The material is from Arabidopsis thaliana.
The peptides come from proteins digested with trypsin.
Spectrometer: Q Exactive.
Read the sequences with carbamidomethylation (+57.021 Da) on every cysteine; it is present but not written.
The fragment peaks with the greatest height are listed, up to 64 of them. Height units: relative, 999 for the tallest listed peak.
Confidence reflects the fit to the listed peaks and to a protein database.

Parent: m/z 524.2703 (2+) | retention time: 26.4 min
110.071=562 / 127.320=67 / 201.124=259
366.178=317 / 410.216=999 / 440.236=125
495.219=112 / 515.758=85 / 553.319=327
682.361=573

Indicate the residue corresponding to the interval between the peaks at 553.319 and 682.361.
Difference 129.042, in line with glutamate (E) (residue mass 129.043).

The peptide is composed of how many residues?
Residue count: 8.

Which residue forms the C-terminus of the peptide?
That is arginine (R).

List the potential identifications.
1. DIHEIHQR	near certain, 99%

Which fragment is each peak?
110.071 [Imm-H]; 201.124 [a2+]; 366.178 [b3+]; 410.216 [y6++]; 440.236 [y3+]; 495.219 [b4+]; 515.758 [precursor-NH3++]; 553.319 [y4+]; 682.361 [y5+]

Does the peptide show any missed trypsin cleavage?
No site was missed.